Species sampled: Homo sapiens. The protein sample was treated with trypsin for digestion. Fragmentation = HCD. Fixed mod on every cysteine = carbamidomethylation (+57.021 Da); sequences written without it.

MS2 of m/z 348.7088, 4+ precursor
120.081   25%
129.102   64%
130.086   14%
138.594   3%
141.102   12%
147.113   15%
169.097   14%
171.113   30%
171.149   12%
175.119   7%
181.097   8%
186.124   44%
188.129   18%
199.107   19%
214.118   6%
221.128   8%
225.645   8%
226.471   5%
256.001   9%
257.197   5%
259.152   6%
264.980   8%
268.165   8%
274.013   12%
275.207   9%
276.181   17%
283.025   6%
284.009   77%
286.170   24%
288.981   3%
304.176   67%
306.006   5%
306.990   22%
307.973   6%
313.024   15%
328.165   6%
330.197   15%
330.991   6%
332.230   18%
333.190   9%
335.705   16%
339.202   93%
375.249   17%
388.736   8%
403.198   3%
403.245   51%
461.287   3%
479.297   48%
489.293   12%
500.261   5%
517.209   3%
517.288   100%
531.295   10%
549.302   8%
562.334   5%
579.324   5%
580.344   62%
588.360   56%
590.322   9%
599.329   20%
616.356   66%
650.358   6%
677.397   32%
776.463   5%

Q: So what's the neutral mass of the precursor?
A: Take the m/z, subtract 1.00728, multiply what remains by 4, and you get 1390.806 Da.

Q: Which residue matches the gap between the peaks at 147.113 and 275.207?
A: The gap amounts to 128.094; the matching residue is lysine (K) at residue mass 128.095.

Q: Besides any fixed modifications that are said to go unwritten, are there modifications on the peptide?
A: Modifications to report: none.

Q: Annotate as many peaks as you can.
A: y1 +K = 147.113, y2 +K = 275.207, y3 +G = 332.230, y4 +F = 479.297, y5 +T = 580.344, y6 +P = 677.397, y6(2+) = 339.202, y6(3+) = 226.471, y7 +V = 776.463, y7(2+) = 388.736, b2 +RF = 304.176, b3 +V = 403.245, b4 +N = 517.288, b5 +V = 616.356, y1-H2O = 129.102, y1-NH3 = 130.086, y2-H2O = 257.197, y4-H2O = 461.287, y5-H2O = 562.334, y6-H2O(2+) = 330.197, b4-NH3 = 500.261, b5-NH3 = 599.329, a2 = 276.181, a3 = 375.249, a4 = 489.293, a5 = 588.360, internal PT-CO = 171.113, internal PT-H2O = 181.097, internal GK = 186.124, internal PT = 199.107, internal VN = 214.118, internal FGK = 333.190, internal PTFG = 403.198, internal PTFGK = 531.295, F immonium = 120.081

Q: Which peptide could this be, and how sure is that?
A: RFVNVVPTFGKK
Certainty: very strong, 99%